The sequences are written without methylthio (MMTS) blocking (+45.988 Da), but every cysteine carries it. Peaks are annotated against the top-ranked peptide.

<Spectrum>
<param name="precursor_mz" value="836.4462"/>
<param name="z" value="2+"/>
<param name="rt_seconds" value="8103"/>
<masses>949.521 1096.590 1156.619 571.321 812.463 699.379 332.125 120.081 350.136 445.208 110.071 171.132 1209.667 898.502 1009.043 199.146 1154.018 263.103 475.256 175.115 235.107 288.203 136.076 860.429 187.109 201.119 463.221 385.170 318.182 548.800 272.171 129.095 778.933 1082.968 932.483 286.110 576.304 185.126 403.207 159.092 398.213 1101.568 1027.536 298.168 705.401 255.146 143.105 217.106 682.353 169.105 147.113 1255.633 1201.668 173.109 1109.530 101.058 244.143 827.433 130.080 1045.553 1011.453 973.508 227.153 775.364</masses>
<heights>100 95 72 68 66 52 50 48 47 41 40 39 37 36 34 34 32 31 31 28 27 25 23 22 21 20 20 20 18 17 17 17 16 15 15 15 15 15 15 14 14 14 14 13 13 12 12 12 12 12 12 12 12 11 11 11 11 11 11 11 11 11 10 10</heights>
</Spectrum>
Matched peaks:
110.071,H immonium
120.081,F immonium
235.107,a2
255.146,y2-NH3
263.103,b2
272.171,y2
332.125,b3-H2O
350.136,b3
445.208,b4-H2O
463.221,b4
548.800,y9^2
571.321,y5
576.304,b5
682.353,y6-NH3
699.379,y6
705.401,y12^2
778.933,y13^2
812.463,y7
827.433,precursor-H2O^2
860.429,b7
949.521,y8
973.508,b8
1096.590,y9
1101.568,b9
1209.667,y10
Likeliest peptide: DFSLLFHIQPTTPR
Assignment confidence: 99%
Runners-up: none close
Chemical formula: C78H118N20O21 | Theoretical neutral mass: 1670.8780 Da | Explained intensity: 54% | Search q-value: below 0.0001

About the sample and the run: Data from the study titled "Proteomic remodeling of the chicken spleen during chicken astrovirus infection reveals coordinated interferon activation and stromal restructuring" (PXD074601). The sample under study is from Gallus gallus. Conditions of this sample: strain: specific-pathogen-free White Leghorn; material: spleen; time: 4 days post-infection. Protein digestion was performed with trypsin. The instrument in this experiment was Q Exactive.